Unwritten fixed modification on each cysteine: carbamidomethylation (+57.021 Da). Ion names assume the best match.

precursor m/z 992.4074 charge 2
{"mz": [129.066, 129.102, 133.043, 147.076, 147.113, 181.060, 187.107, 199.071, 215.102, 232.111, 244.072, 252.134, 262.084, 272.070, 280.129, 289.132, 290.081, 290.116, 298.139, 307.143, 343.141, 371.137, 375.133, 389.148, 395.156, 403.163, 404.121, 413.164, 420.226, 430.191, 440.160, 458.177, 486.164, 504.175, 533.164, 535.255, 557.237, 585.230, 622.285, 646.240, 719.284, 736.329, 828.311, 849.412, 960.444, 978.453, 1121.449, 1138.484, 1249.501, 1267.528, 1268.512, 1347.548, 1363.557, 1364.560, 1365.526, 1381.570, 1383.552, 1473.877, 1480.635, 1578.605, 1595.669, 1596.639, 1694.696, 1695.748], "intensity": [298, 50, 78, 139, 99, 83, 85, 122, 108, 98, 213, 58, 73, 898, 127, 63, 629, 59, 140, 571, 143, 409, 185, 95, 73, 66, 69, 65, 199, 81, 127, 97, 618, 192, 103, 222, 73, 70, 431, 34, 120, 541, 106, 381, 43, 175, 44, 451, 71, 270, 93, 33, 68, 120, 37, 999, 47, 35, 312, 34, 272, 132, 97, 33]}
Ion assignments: 147.113 [y1 +K]; 307.143 [y2 +C]; 420.226 [y3 +I]; 535.255 [y4 +D]; 622.285 [y5 +S]; 736.329 [y6 +N]; 849.412 [y7 +L]; 978.453 [y8 +E]; 1138.484 [y9 +C]; 1267.528 [y10 +E]; 1381.570 [y11 +N]; 1480.635 [y12 +V]; 1595.669 [y13 +D]; 290.081 [b2 +EC]; 389.148 [b3 +V]; 504.175 [b4 +D]; 129.102 [y1-H2O]; 289.132 [y2-H2O]; 290.116 [y2-NH3]; 960.444 [y8-H2O]; 1121.449 [y9-NH3]; 1363.557 [y11-H2O]; 272.070 [b2-H2O]; 371.137 [b3-H2O]; 486.164 [b4-H2O]; 585.230 [b5-H2O]; 828.311 [b7-H2O]; 262.084 [a2]; 187.107 [int VD-CO]; 215.102 [int VD]; 375.133 [int CVD]; 403.163 [int CEL]; 404.121 [int NEC]; 430.191 [int LNSD]; 533.164 [int NECE]; 133.043 [imm. C(cam)]
Rank 1: ECVDVNECELNSDICK, probability 99%
Chemical formula: C77H126N22O33S3
Intensity explained: 77%
Bonds covered: 14 of 15
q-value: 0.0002
Protein's organism: Apis mellifera
Measured neutral mass: 1982.800 Da
Residues whose order the peaks leave open: E1-C2

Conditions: This sample is of Apis mellifera origin. The study asks why honey bees selected for royal jelly production raise far more queens, focusing on sensory differences in nurse bees. Antennal proteomes of nurse bees from unselected Italian bees and royal jelly bees (3 colonies each) were compared by label-free quantification. Digestion: trypsin. Spectra were acquired on Q Exactive.